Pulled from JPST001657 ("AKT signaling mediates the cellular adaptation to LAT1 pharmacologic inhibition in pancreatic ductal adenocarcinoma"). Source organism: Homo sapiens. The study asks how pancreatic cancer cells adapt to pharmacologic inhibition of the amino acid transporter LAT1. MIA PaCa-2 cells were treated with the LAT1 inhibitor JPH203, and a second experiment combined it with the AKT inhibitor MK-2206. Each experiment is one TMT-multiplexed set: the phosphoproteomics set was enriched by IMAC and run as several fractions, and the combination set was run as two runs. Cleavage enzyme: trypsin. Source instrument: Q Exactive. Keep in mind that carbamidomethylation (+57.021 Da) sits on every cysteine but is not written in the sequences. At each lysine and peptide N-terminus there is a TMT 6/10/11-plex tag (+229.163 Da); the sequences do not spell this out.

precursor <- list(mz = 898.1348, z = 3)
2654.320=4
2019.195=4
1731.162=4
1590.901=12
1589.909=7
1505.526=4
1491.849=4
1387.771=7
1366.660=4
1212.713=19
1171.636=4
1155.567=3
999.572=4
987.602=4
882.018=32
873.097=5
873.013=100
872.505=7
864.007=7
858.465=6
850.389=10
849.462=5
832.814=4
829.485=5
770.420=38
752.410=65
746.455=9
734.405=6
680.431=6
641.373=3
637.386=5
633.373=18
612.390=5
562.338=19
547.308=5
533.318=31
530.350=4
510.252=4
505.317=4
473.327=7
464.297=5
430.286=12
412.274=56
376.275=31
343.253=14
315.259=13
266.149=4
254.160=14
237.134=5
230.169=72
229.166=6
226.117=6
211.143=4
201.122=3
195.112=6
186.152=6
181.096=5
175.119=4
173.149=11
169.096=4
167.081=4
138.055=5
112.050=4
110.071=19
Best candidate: LS[Phospho]PQDPRPLS[Phospho]PGALQLAGEK
Match confidence: 99%
Next best: -
Mods: phosphorylation on S2 and phosphorylation on S10
Elemental formula: C107[13C]8H194N28[15N]2O39P2
Theoretical neutral mass: 2691.3804 Da
Explained intensity: 60%
Bonds covered: 10 of 19
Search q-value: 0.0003
Protein: Histone-lysine N-methyltransferase, H3 lysine-79 specific (DOT1L, Q8TEK3)
Residues: 825-844
Organism: Homo sapiens
Order not shown by the fragments: P3-D5, P6-S10, P11-A13, L14-Q15
Identified fragments:
- int. PL, 211.143
- int. PQ, 226.117
- whole tag, 230.169
- int. PR, 254.160
- a1, 315.259
- b1, 343.253
- y1, 376.275
- b2-H3PO4, 412.274
- int. PRPL, 464.297
- y2, 505.317
- b2, 510.252
- y3, 562.338
- y4, 633.373
- b4-H3PO4, 637.386
- y11-H3PO4++, 641.373
- y5, 746.455
- b5-H3PO4, 752.410
- b6-H3PO4, 849.462
- b5, 850.389
- y15-H3PO4++, 873.013
- y7, 987.602
- y10, 1212.713